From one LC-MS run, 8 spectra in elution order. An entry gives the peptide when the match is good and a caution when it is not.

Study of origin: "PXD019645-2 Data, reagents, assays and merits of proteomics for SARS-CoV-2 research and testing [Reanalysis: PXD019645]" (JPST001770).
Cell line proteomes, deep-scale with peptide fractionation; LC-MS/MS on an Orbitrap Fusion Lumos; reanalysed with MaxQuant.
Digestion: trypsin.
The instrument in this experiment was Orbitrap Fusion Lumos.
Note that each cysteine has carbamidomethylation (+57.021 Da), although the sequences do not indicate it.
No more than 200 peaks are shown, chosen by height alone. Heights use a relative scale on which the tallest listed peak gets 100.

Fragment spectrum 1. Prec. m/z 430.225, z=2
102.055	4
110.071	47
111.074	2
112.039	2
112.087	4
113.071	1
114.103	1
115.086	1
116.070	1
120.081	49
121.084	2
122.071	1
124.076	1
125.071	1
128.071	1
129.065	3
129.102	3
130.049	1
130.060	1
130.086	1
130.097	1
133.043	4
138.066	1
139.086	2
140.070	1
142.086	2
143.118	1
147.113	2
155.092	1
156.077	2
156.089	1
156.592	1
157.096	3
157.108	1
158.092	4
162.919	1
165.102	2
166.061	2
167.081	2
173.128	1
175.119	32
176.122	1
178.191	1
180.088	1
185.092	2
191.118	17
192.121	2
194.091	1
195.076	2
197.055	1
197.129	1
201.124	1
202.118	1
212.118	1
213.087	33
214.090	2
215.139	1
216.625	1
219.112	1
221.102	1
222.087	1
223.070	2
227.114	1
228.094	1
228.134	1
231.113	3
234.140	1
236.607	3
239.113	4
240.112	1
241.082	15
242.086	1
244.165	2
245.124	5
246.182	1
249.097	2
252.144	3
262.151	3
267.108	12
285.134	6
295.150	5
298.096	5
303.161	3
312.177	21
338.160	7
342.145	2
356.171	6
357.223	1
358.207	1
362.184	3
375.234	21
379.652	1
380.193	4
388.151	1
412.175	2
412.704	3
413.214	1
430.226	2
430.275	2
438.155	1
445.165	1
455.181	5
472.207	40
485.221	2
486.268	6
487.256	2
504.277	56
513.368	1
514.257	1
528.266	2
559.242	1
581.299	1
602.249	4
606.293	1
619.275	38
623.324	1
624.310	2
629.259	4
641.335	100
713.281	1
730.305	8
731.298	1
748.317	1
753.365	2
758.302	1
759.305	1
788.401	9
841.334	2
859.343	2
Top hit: AFHELSR
Chance of being right: 0.99
Molecular formula: C38H58N12O11
Backbone bonds with an ion: 6 of 6
Labelled peaks: 102.055 Imm-E, 110.071 Imm-H, 111.074 Imm-H M+1, 112.087 Imm-R-NH3, 120.081 Imm-F, 121.084 Imm-F M+1, 157.108 y1-H2O, 158.092 y1-NH3, 173.128 internal-LS-CO, 175.119 y1, 176.122 y1 M+1, 191.118 a2, 192.121 a2 M+1, 201.124 internal-LS, 219.112 b2, 239.113 internal-HE-CO, 245.124 y2-NH3, 249.097 internal-HE-H2O, 262.151 y2, 267.108 internal-HE, 285.134 internal-FH, 338.160 b3-H2O, 356.171 b3, 357.223 y3-H2O, 358.207 y3-NH3, 362.184 internal-HEL-H2O, 375.234 y3, 380.193 internal-HEL, 430.226 parent(2+), 486.268 y4-H2O, 504.277 y4, 623.324 y5-H2O, 624.310 y5-NH3, 641.335 y5, 788.401 y6

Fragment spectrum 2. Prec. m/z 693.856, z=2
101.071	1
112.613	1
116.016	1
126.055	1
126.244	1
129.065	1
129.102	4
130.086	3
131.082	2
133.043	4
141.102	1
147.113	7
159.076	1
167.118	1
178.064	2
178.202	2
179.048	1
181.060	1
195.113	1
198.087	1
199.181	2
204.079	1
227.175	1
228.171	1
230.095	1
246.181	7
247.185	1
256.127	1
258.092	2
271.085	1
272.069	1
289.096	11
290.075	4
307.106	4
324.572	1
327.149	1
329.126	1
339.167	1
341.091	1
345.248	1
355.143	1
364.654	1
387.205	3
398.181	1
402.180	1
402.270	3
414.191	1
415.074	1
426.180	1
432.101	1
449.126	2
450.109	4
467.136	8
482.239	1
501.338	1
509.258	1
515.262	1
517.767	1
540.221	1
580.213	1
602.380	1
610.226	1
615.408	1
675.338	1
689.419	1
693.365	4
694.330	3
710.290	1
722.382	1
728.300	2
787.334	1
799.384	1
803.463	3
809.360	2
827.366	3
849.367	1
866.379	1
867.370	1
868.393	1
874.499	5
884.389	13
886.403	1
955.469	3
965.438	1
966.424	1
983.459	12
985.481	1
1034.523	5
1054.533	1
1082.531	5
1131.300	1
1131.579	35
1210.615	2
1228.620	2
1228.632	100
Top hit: SAPPCANSTVGVVK
Chance of being right: 0.99
Molecular formula: C58H99N17O20S
Backbone bonds with an ion: 12 of 13
Labelled peaks: 129.102 y1-H2O, 130.086 y1-NH3, 131.082 a2, 133.043 Imm-C(cam), 147.113 y1, 159.076 b2, 167.118 internal-PP-CO, 195.113 internal-PP, 228.171 y2-H2O, 230.095 internal-PC-CO, 246.181 y2, 247.185 y2 M+1, 256.127 b3, 258.092 internal-PC, 329.126 internal-PCA, 345.248 y3, 355.143 internal-PPC, 402.270 y4, 426.180 internal-APPC, 501.338 y5, 509.258 y10-NH3(2+), 517.767 y10(2+), 540.221 internal-PPCAN, 602.380 y6, 689.419 y7, 803.463 y8, 874.499 y9, 1034.523 y10, 1131.579 y11, 1210.615 y12-H2O, 1228.632 y12

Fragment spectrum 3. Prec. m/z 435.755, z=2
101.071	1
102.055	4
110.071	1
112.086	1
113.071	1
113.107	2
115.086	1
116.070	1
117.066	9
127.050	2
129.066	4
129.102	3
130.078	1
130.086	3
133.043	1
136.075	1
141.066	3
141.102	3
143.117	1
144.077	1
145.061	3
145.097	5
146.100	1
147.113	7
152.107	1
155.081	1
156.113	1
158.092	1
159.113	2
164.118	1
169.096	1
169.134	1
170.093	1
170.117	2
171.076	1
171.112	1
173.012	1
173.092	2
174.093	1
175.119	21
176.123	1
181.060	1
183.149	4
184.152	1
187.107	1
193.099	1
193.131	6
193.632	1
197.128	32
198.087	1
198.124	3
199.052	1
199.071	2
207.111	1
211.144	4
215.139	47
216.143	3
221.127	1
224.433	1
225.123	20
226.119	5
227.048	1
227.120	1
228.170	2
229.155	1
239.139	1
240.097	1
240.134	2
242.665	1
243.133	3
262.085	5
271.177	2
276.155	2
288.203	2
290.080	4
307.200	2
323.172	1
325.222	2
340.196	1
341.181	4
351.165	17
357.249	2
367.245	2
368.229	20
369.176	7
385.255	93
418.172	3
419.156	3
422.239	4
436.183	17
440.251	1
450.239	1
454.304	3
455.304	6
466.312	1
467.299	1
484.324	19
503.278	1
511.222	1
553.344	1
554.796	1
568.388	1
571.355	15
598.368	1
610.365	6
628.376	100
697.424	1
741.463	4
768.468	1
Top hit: ELGSVPLR
Chance of being right: 0.99
Molecular formula: C38H67N11O12
Backbone bonds with an ion: 7 of 7
Labelled peaks: 102.055 a1, 112.086 Imm-R-NH3, 117.066 internal-GS-CO, 127.050 internal-GS-H2O, 143.117 internal-LG-CO, 145.061 internal-GS, 158.092 y1-NH3, 159.113 internal-SV-CO, 169.096 internal-SV-H2O, 169.134 internal-VP-CO, 171.112 internal-LG, 175.119 y1, 176.123 y1 M+1, 183.149 internal-PL-CO, 184.152 internal-PL-CO M+1, 187.107 internal-SV, 197.128 internal-VP, 211.144 internal-PL, 215.139 a2, 216.143 a2 M+1, 225.123 b2-H2O, 242.665 y4(2+), 243.133 b2, 271.177 y2-NH3, 288.203 y2, 341.181 internal-GSVP, 367.245 y3-H2O, 368.229 y3-NH3, 369.176 b4-H2O, 385.255 y3, 466.312 y4-H2O, 467.299 y4-NH3, 484.324 y4, 553.344 y5-H2O, 571.355 y5, 610.365 y6-H2O, 628.376 y6, 741.463 y7

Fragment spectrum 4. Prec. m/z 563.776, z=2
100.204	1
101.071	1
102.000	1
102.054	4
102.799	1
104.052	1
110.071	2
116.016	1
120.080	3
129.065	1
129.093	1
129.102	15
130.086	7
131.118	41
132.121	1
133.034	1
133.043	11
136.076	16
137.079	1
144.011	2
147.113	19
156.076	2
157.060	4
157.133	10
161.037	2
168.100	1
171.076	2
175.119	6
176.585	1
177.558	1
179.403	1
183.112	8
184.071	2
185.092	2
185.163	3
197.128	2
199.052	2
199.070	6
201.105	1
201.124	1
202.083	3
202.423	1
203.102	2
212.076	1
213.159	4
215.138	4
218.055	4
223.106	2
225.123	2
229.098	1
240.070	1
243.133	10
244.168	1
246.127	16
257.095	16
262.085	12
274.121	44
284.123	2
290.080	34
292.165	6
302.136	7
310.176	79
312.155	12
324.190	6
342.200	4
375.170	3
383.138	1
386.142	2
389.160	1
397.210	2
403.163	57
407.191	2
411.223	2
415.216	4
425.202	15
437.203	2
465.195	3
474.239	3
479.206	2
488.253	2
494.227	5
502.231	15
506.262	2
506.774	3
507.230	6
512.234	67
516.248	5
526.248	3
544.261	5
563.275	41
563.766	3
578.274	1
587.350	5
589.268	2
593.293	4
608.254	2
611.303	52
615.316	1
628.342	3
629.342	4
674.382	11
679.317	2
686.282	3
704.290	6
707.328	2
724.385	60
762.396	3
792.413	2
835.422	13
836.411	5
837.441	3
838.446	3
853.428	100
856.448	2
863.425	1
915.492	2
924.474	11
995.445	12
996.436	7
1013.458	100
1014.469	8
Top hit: ICELVSDYK
Chance of being right: 0.99
Molecular formula: C49H79N11O17S
Backbone bonds with an ion: 8 of 8
Labelled peaks: 102.054 Imm-E, 129.102 y1-H2O, 130.086 y1-NH3, 133.043 Imm-C(cam), 136.076 Imm-Y, 137.079 Imm-Y M+1, 147.113 y1, 185.163 internal-LV-CO, 213.159 internal-LV, 215.138 internal-EL-CO, 225.123 internal-EL-H2O, 243.133 internal-EL, 246.127 a2, 262.085 internal-CE-CO, 274.121 b2, 284.123 internal-VSD-H2O, 290.080 internal-CE, 292.165 y2-H2O, 302.136 internal-VSD, 310.176 y2, 324.190 internal-ELV-H2O, 342.200 internal-ELV, 375.170 a3, 403.163 b3, 407.191 y3-H2O, 415.216 internal-LVSD, 425.202 y3, 465.195 internal-VSDY, 488.253 a4, 494.227 y4-H2O, 502.231 internal-CELV, 507.230 y8(2+), 512.234 y4, 516.248 b4, 593.293 y5-H2O, 611.303 y5, 615.316 b5, 724.385 y6, 835.422 y7-H2O, 853.428 y7, 995.445 y8-H2O, 996.436 y8-NH3, 1013.458 y8, 1014.469 y8 M+1

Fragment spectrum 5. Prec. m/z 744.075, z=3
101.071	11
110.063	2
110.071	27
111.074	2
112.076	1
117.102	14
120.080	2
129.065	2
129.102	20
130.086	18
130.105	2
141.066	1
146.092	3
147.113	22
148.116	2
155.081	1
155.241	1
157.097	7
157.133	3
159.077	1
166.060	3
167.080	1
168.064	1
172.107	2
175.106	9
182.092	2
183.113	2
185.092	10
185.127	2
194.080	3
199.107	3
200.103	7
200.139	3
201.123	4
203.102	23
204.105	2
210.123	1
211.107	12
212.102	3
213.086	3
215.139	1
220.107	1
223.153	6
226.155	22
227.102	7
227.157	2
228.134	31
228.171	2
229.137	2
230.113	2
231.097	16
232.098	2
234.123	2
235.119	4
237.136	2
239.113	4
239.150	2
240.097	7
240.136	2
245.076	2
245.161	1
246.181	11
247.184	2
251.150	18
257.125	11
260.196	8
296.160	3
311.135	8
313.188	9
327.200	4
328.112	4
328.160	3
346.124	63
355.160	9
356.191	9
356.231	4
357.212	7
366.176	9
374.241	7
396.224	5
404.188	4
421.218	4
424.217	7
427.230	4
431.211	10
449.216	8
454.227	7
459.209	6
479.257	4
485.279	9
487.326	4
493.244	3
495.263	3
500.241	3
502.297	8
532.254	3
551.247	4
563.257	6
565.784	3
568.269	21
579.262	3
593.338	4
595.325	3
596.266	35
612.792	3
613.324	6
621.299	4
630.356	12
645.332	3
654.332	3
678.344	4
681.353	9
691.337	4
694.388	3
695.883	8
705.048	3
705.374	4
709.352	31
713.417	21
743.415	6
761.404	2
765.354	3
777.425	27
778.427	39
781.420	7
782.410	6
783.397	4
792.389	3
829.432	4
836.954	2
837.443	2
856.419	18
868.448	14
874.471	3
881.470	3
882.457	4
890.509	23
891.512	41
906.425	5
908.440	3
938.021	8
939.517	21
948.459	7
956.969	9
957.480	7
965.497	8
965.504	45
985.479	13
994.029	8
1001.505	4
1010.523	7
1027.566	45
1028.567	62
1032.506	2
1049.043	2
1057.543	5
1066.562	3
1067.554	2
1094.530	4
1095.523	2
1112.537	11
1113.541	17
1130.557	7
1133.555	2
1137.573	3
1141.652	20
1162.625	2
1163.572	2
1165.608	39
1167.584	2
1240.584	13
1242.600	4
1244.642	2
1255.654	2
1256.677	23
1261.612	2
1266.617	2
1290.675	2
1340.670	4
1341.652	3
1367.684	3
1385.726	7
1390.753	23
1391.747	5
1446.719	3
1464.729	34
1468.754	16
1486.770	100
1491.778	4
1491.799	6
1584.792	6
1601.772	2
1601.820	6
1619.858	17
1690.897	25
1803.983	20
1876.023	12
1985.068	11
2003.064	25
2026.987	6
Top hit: VQQALAGATPKPEPEPEQVIK
Chance of being right: 0.99
Molecular formula: C99H164N26O32
Backbone bonds with an ion: 13 of 20
Labelled peaks: 101.071 Imm-Q, 129.102 y1-H2O, 130.086 y1-NH3, 130.105 y1-H2O M+1, 147.113 y1, 148.116 y1 M+1, 200.103 internal-AGA, 200.139 a2, 210.123 b2-H2O, 211.107 b2-NH3, 212.102 internal-GAT-H2O, 228.134 b2, 229.137 b2 M+1, 230.113 internal-GAT, 260.196 y2, 313.188 internal-QAL, 327.200 internal-TPK, 328.160 internal-QQA, 355.160 internal-PEQ, 356.191 b3, 357.212 y6(2+), 427.230 b4, 454.227 internal-PEQV, 487.326 y4, 593.338 b6-H2O, 678.344 internal-PKPEPE, 695.883 y12(2+), 713.417 y6, 836.954 y16-H2O(2+), 837.443 y16-NH3(2+), 938.021 y18(2+), 939.517 y8, 1165.608 y10, 1390.753 y12, 1391.747 y12 M+1, 1491.799 y13, 1619.858 y15, 1690.897 y16, 1803.983 y17, 1985.068 y19-H2O, 2003.064 y19

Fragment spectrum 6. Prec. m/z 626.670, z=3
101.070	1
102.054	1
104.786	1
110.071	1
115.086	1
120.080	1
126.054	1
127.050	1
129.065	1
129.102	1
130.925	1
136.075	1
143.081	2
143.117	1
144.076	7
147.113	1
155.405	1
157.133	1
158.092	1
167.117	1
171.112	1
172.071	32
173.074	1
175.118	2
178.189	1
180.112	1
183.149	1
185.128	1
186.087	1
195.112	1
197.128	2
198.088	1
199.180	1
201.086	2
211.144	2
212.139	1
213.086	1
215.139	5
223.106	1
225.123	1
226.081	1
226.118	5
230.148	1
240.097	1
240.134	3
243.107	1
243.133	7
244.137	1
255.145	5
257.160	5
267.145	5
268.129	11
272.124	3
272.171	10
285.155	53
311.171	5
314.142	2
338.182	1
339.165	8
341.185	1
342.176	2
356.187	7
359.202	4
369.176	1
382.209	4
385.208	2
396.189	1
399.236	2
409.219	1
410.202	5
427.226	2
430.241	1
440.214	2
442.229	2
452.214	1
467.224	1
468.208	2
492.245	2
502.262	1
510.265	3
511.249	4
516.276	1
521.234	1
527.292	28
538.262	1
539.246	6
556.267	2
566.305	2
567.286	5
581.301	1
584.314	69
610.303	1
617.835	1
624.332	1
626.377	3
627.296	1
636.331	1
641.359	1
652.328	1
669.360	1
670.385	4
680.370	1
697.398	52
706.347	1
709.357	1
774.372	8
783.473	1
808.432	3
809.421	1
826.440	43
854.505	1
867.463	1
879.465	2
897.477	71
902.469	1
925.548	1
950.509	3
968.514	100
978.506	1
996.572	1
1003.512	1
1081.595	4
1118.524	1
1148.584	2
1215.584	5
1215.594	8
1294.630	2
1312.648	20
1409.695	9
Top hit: ELLLPPPDTKPGQTESR
Chance of being right: 0.90
Molecular formula: C82H136N22O28
Backbone bonds with an ion: 10 of 16
Labelled peaks: 101.070 Imm-Q, 102.054 a1, 158.092 y1-NH3, 175.118 y1, 215.139 a2, 225.123 b2-H2O, 243.133 b2, 244.137 b2 M+1, 339.165 y6(2+), 492.245 y4, 502.262 y9(2+), 774.372 y7, 902.469 y8, 1003.512 y9, 1215.594 y11, 1294.630 y12-H2O, 1312.648 y12, 1409.695 y13

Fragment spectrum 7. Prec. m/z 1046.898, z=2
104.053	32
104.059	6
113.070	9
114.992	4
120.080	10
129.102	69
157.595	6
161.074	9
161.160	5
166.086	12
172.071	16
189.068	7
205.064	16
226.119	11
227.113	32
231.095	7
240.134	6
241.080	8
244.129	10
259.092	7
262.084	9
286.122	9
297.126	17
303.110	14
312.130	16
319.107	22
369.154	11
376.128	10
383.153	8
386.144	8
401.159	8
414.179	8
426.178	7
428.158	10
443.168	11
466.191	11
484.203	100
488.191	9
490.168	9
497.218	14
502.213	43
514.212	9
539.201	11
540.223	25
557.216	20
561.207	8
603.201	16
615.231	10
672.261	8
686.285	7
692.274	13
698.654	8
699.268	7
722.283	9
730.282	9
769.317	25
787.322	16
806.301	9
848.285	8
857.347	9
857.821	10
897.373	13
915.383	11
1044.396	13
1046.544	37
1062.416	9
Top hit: EEKDPGMGAM(+15.99)GGMGGGM(+15.99)GGGMF
Chance of being right: 0.50
Competing matches: EEKDPGMGAM(+15.99)GGM(+15.99)GGGMGGGMF (0.35)
Positional isomers that this scan does not fully resolve.
Labelled peaks, taking the likeliest candidate: 104.053 Imm-M, 120.080 Imm-F, 166.086 y1, 172.071 internal-GGG, 231.095 a2, 241.080 b2-H2O, 259.092 b2, 262.084 internal-M(+15.99)GG, 286.122 internal-PGM, 297.126 y2, 303.110 internal-GGMG, 319.107 internal-GGGM(+15.99), 414.179 internal-PGMGA, 484.203 b4-H2O, 502.213 b4, 615.231 y6, 769.317 b7-H2O, 787.322 b7, 897.373 b9-H2O, 915.383 b9, 1044.396 b10-H2O, 1062.416 b10

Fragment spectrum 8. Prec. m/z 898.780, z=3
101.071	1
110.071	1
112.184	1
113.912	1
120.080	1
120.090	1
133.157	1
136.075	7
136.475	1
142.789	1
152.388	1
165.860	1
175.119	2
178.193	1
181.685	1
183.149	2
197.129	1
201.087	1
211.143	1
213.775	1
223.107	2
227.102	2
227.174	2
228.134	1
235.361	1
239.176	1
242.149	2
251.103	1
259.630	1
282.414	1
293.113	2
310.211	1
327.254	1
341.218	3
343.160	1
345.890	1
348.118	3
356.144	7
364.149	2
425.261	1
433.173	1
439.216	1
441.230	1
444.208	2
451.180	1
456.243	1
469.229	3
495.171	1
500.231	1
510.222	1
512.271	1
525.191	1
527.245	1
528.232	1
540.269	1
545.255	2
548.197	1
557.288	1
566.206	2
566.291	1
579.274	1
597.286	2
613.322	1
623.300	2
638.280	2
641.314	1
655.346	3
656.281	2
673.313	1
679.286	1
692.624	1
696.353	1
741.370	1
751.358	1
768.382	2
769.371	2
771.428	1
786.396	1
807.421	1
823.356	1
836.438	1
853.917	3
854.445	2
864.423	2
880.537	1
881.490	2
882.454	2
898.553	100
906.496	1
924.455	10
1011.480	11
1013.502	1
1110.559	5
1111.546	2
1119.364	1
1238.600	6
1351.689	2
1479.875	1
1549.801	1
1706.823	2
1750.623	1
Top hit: DSYEALVPLPEEIQVSPGDTEIHR
Chance of being right: 0.99
Molecular formula: C118H184N30O42
Backbone bonds with an ion: 12 of 23
Labelled peaks: 101.071 Imm-Q, 110.071 Imm-H, 136.075 Imm-Y, 175.119 y1, 310.211 internal-LVP, 341.218 internal-IQV, 348.118 b3-H2O, 356.144 internal-PEE, 364.149 internal-YEA, 425.261 y3, 451.180 internal-SYEA, 469.229 internal-LPEE, 495.171 b4, 500.231 internal-EEIQ, 548.197 b5-H2O, 566.206 b5, 597.286 internal-PEEIQ, 655.346 y5, 679.286 b6, 696.353 internal-PEEIQV, 853.917 y15(2+), 924.455 y8, 1011.480 y9, 1110.559 y10, 1238.600 y11, 1351.689 y12, 1706.823 y15